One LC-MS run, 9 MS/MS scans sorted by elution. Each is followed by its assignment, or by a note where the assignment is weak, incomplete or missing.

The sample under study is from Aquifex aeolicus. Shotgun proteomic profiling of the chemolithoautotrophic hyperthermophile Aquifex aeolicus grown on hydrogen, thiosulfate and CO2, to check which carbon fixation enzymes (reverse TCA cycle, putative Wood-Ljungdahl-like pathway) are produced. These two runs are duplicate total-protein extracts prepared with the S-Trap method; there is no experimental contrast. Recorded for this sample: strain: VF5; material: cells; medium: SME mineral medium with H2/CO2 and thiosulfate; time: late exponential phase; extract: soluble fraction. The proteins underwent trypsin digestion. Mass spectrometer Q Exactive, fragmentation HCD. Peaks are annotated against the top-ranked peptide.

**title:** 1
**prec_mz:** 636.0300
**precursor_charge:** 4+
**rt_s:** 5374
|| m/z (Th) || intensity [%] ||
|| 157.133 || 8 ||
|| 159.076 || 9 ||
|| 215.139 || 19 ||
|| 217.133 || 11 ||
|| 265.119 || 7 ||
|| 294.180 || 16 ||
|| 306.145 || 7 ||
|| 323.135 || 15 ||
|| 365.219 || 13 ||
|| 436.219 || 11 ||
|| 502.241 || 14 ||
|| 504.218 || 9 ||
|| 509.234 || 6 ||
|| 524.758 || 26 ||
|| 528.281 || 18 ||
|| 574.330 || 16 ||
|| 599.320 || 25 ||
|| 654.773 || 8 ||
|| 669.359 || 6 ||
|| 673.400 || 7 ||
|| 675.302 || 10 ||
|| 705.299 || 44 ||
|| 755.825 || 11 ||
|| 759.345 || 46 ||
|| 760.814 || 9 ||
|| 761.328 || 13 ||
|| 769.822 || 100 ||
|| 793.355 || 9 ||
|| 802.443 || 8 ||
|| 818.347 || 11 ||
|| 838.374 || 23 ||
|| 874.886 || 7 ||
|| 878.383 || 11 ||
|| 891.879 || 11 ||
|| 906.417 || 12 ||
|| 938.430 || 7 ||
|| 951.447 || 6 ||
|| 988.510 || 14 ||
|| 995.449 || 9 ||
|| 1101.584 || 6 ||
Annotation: 294.180 y2; 365.219 y3; 528.281 y4; 599.320 y5; 759.345 y6; 906.417 y7; 502.241 y8^2+; 159.076 b1; 995.449 b8; 705.299 b12^2+; 769.822 b13^2+; 818.347 b14^2+; 891.879 b15^2+; 760.814 b13-H2O^2+; 306.145 internal AYA
Peptide: (+57.02)-TGEEEVRHPSDDEPFC(+57.02)AYAFK, long shot, 15%; alternatively TGEEEVRHPSD(+57.02)DEPFC(+57.02)AYAFK, long shot, 15%; alternatively TGEEEVRHPSDD(+57.02)EPFC(+57.02)AYAFK, long shot, 15%; alternatively TGEEEVRH(+57.02)PSDDEPFC(+57.02)AYAFK, long shot, 10%; alternatively none of these, toss-up, 45%

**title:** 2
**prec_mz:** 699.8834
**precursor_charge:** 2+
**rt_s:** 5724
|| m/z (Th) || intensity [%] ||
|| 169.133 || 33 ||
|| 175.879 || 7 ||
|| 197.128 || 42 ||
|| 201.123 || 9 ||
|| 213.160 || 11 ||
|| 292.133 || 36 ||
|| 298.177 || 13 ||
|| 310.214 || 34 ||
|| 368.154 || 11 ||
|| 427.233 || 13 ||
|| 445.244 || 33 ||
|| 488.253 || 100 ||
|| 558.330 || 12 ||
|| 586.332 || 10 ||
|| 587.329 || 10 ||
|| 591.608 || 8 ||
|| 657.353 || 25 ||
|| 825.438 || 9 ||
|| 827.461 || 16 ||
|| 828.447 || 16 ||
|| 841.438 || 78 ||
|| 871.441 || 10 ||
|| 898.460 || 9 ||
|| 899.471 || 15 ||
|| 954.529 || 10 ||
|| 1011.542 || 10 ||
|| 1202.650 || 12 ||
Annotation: 657.353 y6; 841.438 y8; 954.529 y9; 1202.650 y11; 197.128 b2; 298.177 b3; 445.244 b4; 558.330 b5; 427.233 b4-H2O; 169.133 a2; 201.123 internal VT
Peptide: PVTFIPSPGQVEK, very likely, 90%
Formula: C65H103N15O19 | Backbone bonds with an ion: 5 of 12

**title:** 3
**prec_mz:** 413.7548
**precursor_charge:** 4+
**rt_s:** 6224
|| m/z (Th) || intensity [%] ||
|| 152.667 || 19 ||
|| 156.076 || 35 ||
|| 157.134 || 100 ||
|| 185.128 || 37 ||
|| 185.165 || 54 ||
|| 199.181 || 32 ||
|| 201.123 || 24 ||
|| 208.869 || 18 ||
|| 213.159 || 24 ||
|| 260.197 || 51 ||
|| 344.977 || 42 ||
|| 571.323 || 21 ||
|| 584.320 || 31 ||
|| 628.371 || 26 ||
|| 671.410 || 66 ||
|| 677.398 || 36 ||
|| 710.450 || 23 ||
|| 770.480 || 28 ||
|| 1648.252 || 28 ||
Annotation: 260.197 y2; 671.410 y6; 770.480 y7; 571.323 y10^2+; 677.398 y12^2+; 185.128 b2; 157.134 a2; 185.165 internal LV-CO; 201.123 internal LS; 213.159 internal LV
Peptide: IALVLSHFVPAKDIK selected as M+1, very likely, 90%
Formula: C79H131N19O19 | Backbone bonds with an ion: 6 of 14

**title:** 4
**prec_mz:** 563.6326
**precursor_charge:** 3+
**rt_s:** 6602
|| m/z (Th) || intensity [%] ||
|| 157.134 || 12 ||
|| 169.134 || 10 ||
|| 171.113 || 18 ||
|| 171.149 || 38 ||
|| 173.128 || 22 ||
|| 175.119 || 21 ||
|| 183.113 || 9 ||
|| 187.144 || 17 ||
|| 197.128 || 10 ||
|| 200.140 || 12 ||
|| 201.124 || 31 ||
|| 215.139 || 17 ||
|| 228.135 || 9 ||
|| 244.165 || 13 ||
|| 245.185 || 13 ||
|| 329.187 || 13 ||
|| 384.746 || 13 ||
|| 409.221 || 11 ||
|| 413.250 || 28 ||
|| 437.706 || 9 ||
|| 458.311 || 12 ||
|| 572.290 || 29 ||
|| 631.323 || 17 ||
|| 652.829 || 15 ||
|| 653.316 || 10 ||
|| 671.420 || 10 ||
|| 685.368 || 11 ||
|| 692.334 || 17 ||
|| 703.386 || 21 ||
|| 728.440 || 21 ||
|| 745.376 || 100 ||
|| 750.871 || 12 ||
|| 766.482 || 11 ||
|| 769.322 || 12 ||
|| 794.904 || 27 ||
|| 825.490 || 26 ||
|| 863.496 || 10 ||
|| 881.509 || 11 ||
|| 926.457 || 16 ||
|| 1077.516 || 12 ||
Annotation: 175.119 y1; 409.221 y3; 572.290 y4; 685.368 y5; 631.323 y10^2+; 745.376 y12^2+; 794.904 y13^2+; 171.149 a2
Peptide: VVLDREGYALYFSR selected as M+1, near certain, 99%
Formula: C78H118N20O22 | Backbone bonds with an ion: 7 of 13

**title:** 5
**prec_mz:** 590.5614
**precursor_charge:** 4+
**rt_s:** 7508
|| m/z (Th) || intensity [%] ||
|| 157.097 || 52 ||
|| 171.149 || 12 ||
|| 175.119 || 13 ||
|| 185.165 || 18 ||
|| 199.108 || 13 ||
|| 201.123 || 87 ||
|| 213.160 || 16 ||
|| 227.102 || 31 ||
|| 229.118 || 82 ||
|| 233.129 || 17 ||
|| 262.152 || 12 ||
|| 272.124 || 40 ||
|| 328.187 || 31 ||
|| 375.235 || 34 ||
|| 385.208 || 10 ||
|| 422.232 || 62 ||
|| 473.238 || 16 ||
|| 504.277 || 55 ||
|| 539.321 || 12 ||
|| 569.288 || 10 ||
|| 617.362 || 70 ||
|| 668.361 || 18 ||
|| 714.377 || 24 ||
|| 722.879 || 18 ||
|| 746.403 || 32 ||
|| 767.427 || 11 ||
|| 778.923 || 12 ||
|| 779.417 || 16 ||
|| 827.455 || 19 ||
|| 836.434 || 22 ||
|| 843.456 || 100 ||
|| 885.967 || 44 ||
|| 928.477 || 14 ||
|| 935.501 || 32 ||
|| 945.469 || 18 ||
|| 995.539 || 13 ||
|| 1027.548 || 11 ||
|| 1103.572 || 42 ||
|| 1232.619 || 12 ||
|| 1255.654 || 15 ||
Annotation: no ion series assigned
Peptide: no reliable match

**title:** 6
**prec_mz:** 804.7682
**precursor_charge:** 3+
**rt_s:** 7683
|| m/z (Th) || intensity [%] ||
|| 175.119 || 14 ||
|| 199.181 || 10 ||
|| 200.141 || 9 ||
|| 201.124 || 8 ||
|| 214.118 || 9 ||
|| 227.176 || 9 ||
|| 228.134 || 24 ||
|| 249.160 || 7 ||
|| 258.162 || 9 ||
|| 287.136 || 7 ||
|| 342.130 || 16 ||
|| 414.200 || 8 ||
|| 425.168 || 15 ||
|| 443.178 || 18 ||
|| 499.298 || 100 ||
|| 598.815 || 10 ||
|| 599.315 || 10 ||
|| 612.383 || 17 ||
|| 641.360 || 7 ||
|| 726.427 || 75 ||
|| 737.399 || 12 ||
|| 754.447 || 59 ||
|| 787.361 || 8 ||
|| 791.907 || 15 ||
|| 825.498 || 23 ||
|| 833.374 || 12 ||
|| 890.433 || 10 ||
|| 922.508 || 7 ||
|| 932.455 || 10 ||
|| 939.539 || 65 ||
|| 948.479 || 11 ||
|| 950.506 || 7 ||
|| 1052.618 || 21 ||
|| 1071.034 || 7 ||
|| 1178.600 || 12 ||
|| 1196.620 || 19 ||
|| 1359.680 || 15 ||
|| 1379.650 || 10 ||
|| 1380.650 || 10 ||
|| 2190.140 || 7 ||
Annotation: 175.119 y1; 499.298 y4; 612.383 y5; 726.427 y6; 825.498 y7; 939.539 y8; 1052.618 y9; 641.360 b6; 754.447 b7; 1196.620 b11; 598.815 b11^2+; 1359.680 b12; 922.508 y8-NH3; 1178.600 b11-H2O; 200.141 internal LN-CO; 214.118 internal NV; 228.134 internal LN; 342.130 internal PED; 414.200 internal LNEG; 443.178 internal PEDT; 599.315 b11^2+ 13C
Peptide: KVLNEGIPEDTYLNVNIPNLR selected as M+1, near certain, 99%
Formula: C107H175N29O34 | Backbone bonds with an ion: 10 of 20

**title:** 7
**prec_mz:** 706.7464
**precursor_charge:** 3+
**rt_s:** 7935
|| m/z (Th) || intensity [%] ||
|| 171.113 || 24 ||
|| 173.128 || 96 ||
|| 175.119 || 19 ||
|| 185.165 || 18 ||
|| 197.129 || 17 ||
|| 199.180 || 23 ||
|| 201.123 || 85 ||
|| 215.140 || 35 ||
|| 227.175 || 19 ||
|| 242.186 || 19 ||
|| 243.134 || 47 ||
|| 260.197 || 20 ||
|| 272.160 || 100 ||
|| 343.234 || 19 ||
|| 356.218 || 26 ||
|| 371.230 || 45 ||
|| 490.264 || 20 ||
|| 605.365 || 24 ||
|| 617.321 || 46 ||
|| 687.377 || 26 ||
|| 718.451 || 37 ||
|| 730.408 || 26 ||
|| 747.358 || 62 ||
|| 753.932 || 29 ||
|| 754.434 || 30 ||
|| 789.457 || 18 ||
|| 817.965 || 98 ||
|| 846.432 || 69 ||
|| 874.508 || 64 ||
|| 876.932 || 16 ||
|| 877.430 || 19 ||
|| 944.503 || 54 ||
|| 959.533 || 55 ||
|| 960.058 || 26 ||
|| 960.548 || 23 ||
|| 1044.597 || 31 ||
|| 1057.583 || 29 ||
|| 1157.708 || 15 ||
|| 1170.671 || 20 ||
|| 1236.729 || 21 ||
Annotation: 260.197 y2; 1236.729 y11; 753.932 y14^2+; 789.457 y15^2+; 817.965 y16^2+; 874.508 y17^2+; 201.123 b2; 272.160 b3; 371.230 b4; 242.186 y2-H2O; 173.128 a2; 343.234 a4; 754.434 y14^2+ 13C
Peptide: TVAVIGAGNVGEH(+57.02)VASLILLK, long shot, 20%; alternatively TVAVIGAGNVGE(+57.02)HVASLILLK, long shot, 15%; alternatively none of these, likely, 65%

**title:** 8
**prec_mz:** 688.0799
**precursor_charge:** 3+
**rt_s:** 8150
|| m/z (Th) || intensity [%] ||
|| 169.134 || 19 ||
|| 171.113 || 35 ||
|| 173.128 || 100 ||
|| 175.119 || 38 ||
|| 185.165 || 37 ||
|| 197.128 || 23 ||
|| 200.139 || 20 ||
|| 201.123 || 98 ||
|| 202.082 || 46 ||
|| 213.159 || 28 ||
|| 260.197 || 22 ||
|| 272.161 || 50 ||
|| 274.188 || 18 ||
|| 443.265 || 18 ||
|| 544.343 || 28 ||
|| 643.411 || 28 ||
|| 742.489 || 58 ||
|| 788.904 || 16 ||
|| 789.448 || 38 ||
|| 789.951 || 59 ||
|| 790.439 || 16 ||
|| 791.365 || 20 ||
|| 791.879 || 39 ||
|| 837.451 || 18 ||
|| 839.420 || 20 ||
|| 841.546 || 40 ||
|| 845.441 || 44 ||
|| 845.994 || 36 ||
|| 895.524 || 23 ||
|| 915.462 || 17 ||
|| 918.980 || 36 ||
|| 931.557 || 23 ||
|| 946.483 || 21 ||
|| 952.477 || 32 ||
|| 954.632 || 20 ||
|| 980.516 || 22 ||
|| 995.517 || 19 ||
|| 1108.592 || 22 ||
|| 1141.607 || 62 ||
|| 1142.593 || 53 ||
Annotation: 260.197 y2; 544.343 y5; 643.411 y6; 742.489 y7; 841.546 y8; 954.632 y9; 995.517 b9; 1108.592 b10
Peptide: GVIAEKQPD(+57.02)ILVVVGNILK, long shot, 15%; alternatively (+57.02)-GVIAEKQPDILVVVGNILK, long shot, 10%; alternatively GVIAE(+57.02)KQPDILVVVGNILK, long shot, 10%; alternatively none of these, likely, 65%

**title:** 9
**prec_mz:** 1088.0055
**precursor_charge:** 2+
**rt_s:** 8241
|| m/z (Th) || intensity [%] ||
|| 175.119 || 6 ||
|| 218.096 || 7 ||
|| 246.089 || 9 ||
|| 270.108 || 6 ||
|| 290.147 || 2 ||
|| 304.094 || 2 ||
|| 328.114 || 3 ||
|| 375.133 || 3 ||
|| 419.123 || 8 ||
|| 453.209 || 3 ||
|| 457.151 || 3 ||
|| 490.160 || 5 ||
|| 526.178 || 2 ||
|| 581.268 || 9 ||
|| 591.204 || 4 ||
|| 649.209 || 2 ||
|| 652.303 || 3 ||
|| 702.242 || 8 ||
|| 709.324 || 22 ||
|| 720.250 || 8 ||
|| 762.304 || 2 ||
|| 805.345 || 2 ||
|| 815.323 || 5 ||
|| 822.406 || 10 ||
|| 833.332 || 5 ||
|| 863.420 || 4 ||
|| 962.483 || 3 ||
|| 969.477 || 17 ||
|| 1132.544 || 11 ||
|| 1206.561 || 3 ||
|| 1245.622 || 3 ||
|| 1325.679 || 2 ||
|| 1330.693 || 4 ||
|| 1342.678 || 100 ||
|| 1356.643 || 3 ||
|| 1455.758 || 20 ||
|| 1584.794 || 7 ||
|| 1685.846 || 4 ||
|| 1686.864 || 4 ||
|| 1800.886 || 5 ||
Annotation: 175.119 y1; 290.147 y2; 453.209 y3; 581.268 y5; 652.303 y6; 709.324 y7; 822.406 y8; 969.477 y9; 1132.544 y10; 1245.622 y11; 1342.678 y12; 1455.758 y13; 1584.794 y14; 1685.846 y15; 1800.886 y16; 246.089 b2; 375.133 b3; 490.160 b4; 591.204 b5; 720.250 b6; 833.332 b7; 702.242 b6-H2O; 815.323 b7-H2O; 218.096 a2; 304.094 internal C(+71.04)E; 419.123 internal C(+71.04)ED
Peptide: AC(+71.04)EDTELPLYFIGAGAYDR, likely, 75%; alternatively none of these, long shot, 25%